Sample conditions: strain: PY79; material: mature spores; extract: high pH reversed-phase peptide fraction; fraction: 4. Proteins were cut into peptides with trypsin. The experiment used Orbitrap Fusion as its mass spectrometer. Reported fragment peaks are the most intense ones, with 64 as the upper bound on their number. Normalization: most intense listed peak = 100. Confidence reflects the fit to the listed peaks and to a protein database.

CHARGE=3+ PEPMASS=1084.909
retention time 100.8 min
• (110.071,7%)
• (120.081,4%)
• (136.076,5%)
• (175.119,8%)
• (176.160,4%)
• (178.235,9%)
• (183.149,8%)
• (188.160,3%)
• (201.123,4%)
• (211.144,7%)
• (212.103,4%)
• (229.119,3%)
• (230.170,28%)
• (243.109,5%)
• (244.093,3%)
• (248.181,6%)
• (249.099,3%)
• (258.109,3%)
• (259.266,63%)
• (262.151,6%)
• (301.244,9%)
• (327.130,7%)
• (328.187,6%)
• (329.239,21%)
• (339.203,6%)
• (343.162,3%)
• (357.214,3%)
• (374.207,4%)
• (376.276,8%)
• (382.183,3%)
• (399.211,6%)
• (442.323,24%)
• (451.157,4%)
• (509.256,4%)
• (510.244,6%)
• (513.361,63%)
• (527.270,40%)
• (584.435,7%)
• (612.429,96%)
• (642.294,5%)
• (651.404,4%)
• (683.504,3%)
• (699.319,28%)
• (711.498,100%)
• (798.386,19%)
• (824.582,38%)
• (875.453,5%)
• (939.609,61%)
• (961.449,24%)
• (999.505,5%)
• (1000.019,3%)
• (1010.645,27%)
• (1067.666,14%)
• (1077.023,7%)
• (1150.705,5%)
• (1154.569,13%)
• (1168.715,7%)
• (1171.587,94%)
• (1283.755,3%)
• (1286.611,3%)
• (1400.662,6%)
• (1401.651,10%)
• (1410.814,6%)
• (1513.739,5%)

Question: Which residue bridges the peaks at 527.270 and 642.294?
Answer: A difference of 115.024 is observed; it matches asparagine (N) with deamidation, residue mass 115.027.

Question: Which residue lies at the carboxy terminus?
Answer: Arginine, written R.

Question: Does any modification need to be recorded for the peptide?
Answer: Modified: yes (a TMT 6/10/11-plex tag on the N-terminus and deamidation on N24).

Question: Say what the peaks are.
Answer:
mz,ion
175.119,y1
262.151,y2
399.211,y3
527.270,y4
642.294,y5
699.319,y6
798.386,y7
961.449,y8
1171.587,y10
1286.611,y11
1400.662,y12
1513.739,y13
329.239,b1
442.323,b2
513.361,b3
612.429,b4
711.498,b5
824.582,b6
939.609,b7
1010.645,b8
1067.666,b9
1168.715,b10
1410.814,b12
382.183,y3-NH3
509.256,y4-H2O
510.244,y4-NH3
1154.569,y10-NH3
1150.705,b10-H2O
301.244,a1
584.435,a4
683.504,a5
183.149,internal PL-CO
201.123,internal SL
211.144,internal PL
229.119,internal LD
243.109,internal NQ
244.093,internal N[+0.9840]Q
258.109,internal QE
327.130,internal NDP
328.187,internal VLD
343.162,internal LND
374.207,internal PLY
110.071,H immonium
136.076,Y immonium
230.170,whole tag

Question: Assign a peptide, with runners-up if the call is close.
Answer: [+229.1629]-VLAVVLDAGTNQESLLNDPLYVGN[+0.9840]QHSR
Chance of being right: 99%

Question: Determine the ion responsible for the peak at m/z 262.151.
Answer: The peak at m/z 262.151 is y2: the last 2 residues (SR), charge 1+.

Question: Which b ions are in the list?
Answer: b1, b2, b3, b4, b5, b6, b7, b8, b9, b10 and b12.